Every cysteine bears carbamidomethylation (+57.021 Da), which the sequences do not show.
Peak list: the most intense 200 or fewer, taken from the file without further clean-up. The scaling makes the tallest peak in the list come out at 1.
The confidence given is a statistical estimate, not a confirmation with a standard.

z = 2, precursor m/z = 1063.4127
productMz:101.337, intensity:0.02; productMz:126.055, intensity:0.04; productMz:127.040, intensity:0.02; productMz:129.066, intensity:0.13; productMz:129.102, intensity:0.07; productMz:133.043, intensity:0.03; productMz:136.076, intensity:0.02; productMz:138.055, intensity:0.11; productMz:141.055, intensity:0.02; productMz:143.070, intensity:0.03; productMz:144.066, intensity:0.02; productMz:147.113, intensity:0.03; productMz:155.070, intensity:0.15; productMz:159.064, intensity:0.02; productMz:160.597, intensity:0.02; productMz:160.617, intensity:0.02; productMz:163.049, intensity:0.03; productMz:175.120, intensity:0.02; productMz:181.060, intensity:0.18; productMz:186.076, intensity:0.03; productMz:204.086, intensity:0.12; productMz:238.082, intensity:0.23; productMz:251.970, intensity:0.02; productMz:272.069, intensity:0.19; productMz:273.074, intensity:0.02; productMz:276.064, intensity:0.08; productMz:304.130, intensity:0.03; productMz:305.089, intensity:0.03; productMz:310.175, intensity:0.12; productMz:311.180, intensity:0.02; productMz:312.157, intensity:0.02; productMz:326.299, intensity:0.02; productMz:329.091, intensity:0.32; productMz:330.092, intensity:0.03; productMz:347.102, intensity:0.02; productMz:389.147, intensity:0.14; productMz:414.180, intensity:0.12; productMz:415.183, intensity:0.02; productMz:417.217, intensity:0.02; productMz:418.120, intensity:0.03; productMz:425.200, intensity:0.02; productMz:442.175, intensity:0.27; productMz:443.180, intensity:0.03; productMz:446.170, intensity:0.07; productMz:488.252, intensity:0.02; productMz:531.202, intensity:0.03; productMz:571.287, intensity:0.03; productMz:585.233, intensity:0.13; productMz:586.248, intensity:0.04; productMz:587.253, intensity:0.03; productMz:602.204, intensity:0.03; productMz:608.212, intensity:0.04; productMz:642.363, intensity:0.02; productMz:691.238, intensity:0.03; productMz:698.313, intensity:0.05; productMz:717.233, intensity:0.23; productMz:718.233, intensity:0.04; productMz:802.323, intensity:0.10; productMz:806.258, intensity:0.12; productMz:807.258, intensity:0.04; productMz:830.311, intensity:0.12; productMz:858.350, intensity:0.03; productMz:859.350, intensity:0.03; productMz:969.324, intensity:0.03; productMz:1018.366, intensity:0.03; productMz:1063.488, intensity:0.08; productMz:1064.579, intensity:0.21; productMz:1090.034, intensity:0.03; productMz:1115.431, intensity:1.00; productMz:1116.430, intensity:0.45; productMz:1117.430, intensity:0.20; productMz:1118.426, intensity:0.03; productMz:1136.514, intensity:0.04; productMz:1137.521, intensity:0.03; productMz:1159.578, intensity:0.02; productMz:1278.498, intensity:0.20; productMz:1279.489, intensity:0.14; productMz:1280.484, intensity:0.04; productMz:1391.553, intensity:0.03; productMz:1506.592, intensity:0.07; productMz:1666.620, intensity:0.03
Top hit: (ac)-SCGLCDLYPCCLCDYK 99%
Precursor mass error: +1.2 ppm
Protein: Outer dense fiber protein 1 (ODF1, Q14990)
Observed mass: 2124.811 Da
Residues the ladder does not order: S1-G3
Fragment ions:
ion	m/z
y1-H2O	129.10
imm(C(cam))	133.04
imm(Y)	136.08
y1	147.11
b2-H2O	272.07
b2-H2O isotope	273.07
int. CD	276.06
y2	310.18
y2 isotope	311.18
b3-H2O	329.09
b3-H2O isotope	330.09
b3	347.10
int. LCD	389.15
int. PCC	418.12
y3	425.20
b4-H2O	442.18
b4-H2O isotope	443.18
int. GLCD	446.17
int. PCCL	531.20
y4	585.23
b5-H2O	602.20
int. PCCLC	691.24
y5	698.31
b6-H2O	717.23
b6-H2O isotope	718.23
int. PCCLCD	806.26
int. PCCLCD isotope	807.26
b7-H2O	830.31
y6	858.35
y6 isotope	859.35
y7	1018.37
y8	1115.43
y8 isotope	1116.43
y8 2nd isotope	1117.43
y8 3rd isotope	1118.43
y9	1278.50
y10	1391.55
y11	1506.59
y12	1666.62

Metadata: The specimen is from Homo sapiens. Experimental condition: material: ejaculated spermatozoa. Protease: trypsin. Fragmentation: HCD.